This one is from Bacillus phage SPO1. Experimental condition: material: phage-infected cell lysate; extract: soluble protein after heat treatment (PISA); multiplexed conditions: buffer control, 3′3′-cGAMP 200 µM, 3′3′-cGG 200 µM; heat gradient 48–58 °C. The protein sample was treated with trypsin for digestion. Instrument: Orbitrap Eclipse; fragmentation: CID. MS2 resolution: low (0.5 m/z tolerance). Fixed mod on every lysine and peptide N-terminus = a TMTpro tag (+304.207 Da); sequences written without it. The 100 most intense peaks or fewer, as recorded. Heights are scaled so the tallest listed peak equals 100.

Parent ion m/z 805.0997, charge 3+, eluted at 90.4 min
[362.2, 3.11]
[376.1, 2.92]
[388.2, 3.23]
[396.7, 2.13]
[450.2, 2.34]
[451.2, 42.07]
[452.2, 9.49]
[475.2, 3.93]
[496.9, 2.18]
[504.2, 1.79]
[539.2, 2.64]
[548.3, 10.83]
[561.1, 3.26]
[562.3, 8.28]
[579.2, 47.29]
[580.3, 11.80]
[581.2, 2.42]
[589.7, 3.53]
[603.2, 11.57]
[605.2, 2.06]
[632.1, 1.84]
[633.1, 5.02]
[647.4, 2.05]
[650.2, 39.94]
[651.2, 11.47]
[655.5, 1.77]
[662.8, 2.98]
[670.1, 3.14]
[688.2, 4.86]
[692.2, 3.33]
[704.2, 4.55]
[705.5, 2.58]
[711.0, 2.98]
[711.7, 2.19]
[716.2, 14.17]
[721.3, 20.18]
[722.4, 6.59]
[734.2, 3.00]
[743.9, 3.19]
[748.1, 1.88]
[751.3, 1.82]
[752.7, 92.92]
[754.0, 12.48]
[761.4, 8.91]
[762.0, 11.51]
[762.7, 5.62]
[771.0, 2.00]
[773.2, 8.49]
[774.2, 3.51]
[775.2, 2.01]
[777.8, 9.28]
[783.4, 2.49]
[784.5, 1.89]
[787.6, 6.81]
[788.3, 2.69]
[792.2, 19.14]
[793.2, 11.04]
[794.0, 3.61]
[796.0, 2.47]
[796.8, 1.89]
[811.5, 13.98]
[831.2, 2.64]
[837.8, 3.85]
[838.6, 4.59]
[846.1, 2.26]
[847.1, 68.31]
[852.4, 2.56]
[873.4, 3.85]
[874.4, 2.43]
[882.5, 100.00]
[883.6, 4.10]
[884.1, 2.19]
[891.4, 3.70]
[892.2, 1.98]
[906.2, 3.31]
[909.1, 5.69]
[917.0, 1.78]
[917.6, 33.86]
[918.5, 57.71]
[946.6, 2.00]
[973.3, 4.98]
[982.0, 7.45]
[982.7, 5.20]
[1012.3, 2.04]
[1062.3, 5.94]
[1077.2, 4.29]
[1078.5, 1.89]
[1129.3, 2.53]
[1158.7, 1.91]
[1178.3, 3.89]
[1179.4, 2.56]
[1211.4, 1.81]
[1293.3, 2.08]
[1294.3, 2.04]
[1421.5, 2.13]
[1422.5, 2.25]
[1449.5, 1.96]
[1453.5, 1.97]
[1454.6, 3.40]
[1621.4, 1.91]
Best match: AQTM[Oxidation]PDLTDQTVAAAQK
Estimated probability: 99%
Cleavages seen: 11 of 16
Precursor neutral mass: 2412.277 Da
Order not shown by the fragments: M4-T8, D9-Q10
Peaks accounted for: 376.1 = b1; 451.2 = y1; 452.2 = y1+i; 504.2 = b2; 579.2 = y2; 580.3 = y2+i; 589.7 = b8²⁺; 605.2 = b3; 650.2 = y3; 651.2 = y3+i; 716.2 = y11-H2O²⁺; 721.3 = y4; 722.4 = y4+i; 734.2 = b4-H2O; 752.7 = b11-H2O²⁺; 762.0 = b11²⁺; 792.2 = y5; 793.2 = y5+i; 811.5 = b12²⁺; 847.1 = b13²⁺; 882.5 = b14²⁺; 891.4 = y6; 918.5 = b15²⁺; 982.0 = b16²⁺; 1421.5 = b10; 1422.5 = b10+i